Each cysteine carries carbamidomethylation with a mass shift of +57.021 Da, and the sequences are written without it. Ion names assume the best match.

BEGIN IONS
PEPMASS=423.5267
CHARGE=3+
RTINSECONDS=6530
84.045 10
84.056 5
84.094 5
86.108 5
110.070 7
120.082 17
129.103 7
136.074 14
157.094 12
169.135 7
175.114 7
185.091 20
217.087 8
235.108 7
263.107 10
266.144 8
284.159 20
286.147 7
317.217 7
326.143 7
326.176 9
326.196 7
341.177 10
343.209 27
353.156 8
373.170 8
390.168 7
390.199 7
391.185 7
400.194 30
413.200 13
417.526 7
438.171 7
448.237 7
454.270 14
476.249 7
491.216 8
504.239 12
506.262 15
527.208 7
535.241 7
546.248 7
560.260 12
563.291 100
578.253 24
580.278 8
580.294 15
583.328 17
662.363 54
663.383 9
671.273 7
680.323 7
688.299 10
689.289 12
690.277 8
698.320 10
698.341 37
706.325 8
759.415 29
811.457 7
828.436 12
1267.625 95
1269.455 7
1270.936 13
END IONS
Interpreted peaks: 84.05 imm. E-H2O, 110.07 imm. H, 120.08 imm. F, 136.07 imm. Y, 235.11 y2-H2O, 286.15 b2, 390.17 y3, 400.19 b3, 417.53 p-H2O^3, 491.22 y4, 546.25 b4-NH3, 560.26 y5-H2O, 578.25 y5, 688.30 y6-H2O, 689.29 y6-NH3, 706.33 y6
Best match: RENYQSTHSF (prob. 99%)
Error: +0.1 ppm
Bonds covered: 6 of 9
Protein: Hydrogenase/urease maturation factor HypB (hypB, O25560)
Residues: 233-242
Neutral mass: 1267.558 Da
Further peaks fit a co-eluting peptide: SPVGYPAR (2+), giving 175.11 y1, 185.09 b2, 284.16 b3, 341.18 b4, 343.21 y3, 504.24 b5, 506.26 y4, 563.29 y5, 662.36 y6, 759.42 y7

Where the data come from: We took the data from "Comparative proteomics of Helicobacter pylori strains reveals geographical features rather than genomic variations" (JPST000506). Sample details: organism: Helicobacter pylori. Protein cleavage by trypsin.